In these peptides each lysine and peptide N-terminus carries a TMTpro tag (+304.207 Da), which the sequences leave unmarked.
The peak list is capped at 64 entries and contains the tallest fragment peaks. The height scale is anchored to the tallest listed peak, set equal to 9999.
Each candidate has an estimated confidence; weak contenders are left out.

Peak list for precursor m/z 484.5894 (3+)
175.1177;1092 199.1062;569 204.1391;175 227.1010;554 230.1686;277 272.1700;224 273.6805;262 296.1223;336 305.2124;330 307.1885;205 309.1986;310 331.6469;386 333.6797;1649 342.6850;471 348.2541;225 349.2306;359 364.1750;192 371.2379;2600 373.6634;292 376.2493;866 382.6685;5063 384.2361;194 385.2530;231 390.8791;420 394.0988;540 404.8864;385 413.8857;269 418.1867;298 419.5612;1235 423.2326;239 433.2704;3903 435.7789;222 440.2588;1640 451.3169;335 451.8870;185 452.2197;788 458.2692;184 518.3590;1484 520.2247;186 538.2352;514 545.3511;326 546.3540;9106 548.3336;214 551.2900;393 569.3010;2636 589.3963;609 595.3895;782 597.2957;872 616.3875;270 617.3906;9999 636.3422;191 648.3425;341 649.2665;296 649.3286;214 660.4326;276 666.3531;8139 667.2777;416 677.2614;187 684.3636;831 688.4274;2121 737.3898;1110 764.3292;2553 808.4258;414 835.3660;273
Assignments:
* 617.3906 = b4
* 546.3540 = b3
* 666.3531 = y6-H3PO4
* 382.6685 = y6(2+)
* 433.2704 = b2
* 569.3010 = y5-H3PO4
* 371.2379 = y3
* 764.3292 = y6
* 688.4274 = b5
* 333.6797 = y6-H3PO4(2+)
* 440.2588 = y4-H3PO4
* 518.3590 = a3
* 737.3898 = y7-H3PO4
* 175.1177 = y1
* 376.2493 = b1
* 589.3963 = a4
* 199.1062 = PE-CO internal
* 227.1010 = PE internal
* 394.0988 = PES[Phospho] internal
* 538.2352 = y4
* 667.2777 = y5
* 808.4258 = y8-H3PO4
* 305.2124 = intact tag
* 418.1867 = y7(2+)
* 649.2665 = y5-H2O
* 373.6634 = y6-H2O(2+)
* 660.4326 = a5
* 835.3660 = y7
* 348.2541 = a1
* 520.2247 = y4-H2O
ID: AGLAAPES[Phospho]PVR - very high, 98%
Molecular formula: C54[13C]7H104N15[15N]2O21P; Bonds covered: 9 of 10

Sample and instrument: Proteins were cut into peptides with trypsin. Acquired with HCD fragmentation.